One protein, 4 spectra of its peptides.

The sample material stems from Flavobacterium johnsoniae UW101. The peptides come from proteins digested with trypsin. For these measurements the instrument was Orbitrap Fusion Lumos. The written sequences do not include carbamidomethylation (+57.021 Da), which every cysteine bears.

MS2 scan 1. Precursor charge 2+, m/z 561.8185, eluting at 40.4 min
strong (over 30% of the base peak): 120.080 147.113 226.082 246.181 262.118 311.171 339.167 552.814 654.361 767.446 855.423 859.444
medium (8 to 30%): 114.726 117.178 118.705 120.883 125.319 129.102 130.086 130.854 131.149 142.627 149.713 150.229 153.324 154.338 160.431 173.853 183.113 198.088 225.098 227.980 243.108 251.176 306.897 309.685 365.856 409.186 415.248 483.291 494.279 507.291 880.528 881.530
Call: QNILFNFVK - 0.99
Peak annotations: {"F immonium": 120.080, "y1-18": 129.102, "y1-17": 130.086, "y1": 147.113, "b2-18": 225.098, "b2-17": 226.082, "b2": 243.108, "y2": 246.181, "internal FN": 262.118, "b3-17": 339.167, "internal FNF": 409.186, "y4": 507.291, "precursor-18^2": 552.814, "y5": 654.361, "y6": 767.446, "b7-18": 859.444, "y7": 880.528}

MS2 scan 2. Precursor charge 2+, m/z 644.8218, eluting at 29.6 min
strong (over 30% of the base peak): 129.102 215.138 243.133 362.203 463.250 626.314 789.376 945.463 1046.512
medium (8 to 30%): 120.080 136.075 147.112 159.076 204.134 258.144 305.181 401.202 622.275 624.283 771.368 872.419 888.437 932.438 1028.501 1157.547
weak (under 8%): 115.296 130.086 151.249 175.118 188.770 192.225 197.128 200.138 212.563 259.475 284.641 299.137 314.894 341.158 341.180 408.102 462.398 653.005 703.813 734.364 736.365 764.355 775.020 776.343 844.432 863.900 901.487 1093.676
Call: LETGVYYTGTGK - 0.99
Peak annotations: {"y1-18": 129.102, "y1-17": 130.086, "Y immonium": 136.075, "y1": 147.112, "internal TG": 159.076, "y2": 204.134, "a2": 215.138, "b2": 243.133, "internal TGV": 258.144, "y3": 305.181, "y4": 362.203, "b4": 401.202, "y5": 463.250, "y6": 626.314, "y7-18": 771.368, "y7": 789.376, "y8": 888.437, "y9": 945.463, "y10-18": 1028.501, "y10": 1046.512, "y11-18": 1157.547}

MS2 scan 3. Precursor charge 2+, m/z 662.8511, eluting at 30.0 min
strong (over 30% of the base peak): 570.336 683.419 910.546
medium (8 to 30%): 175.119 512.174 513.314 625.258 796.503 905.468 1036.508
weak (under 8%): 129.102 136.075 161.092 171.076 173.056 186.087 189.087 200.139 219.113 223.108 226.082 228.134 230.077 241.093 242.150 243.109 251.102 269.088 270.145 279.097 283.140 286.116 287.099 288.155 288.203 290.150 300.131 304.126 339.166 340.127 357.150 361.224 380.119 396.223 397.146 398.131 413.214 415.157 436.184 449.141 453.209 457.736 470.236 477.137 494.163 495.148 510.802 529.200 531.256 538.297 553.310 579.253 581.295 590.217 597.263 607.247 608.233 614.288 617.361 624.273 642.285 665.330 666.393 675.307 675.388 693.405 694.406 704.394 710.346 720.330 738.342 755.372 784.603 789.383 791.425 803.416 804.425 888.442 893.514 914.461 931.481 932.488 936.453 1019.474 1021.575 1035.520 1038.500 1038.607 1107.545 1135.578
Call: GDGGQNLIGPQLR - 0.99
Peak annotations: {"b2": 173.056, "y1": 175.119, "internal GQ": 186.087, "internal NL-28": 200.139, "internal NL": 228.134, "b3": 230.077, "internal QL": 242.150, "internal QN": 243.109, "b4-18": 269.088, "internal GPQ": 283.140, "b4": 287.099, "y2": 288.203, "internal GQN": 300.131, "internal GGQN": 357.150, "internal IGPQ": 396.223, "b5-18": 397.146, "b5-17": 398.131, "internal GQNL": 413.214, "b5": 415.157, "b6-17": 512.174, "y4": 513.314, "b6": 529.200, "y5-17": 553.310, "y5": 570.336, "a7": 614.288, "b7-18": 624.273, "b7-17": 625.258, "b7": 642.285, "y6-17": 666.393, "y6": 683.419, "b8-17": 738.342, "b8": 755.372, "y7": 796.503, "y8-17": 893.514, "y8": 910.546, "y9-17": 1021.575, "y9": 1038.607}
Probably co-isolated: TSVMNSSSIELR, charge 2, m/z 662.33; its peaks: b2 189.087, b3 288.155, y5 617.361, y6 704.394, y7 791.425, y8 905.468, y9 1036.508, y10 1135.578

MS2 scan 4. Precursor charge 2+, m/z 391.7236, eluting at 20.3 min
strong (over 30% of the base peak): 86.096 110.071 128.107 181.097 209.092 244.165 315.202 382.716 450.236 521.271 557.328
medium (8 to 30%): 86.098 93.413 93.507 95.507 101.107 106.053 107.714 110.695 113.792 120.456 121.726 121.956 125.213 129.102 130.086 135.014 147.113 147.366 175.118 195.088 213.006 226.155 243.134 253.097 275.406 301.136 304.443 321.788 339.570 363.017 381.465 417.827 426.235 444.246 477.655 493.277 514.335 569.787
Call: QPIEAPK - 0.99
Peak annotations: {"L/I immonium": 86.096, "K immonium": 101.107, "y1-18": 129.102, "y1-17": 130.086, "y1": 147.113, "b2-17": 209.092, "y2-18": 226.155, "internal IE": 243.134, "y2": 244.165, "y3": 315.202, "precursor-18^2": 382.716, "y4-18": 426.235, "y4": 444.246, "b4-18": 450.236, "b5-18": 521.271, "y5": 557.328}

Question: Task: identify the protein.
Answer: Candidate deacetylase Carbohydrate esterase family 14 (Fjoh_2961, A5FFN5).

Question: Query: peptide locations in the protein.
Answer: GDGGQNLIGPQLR (79-91), LETGVYYTGTGK (232-243), QNILFNFVK (687-695), QPIEAPK (832-838).

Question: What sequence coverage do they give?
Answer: Residue count: 41 covered of 843 total (5%).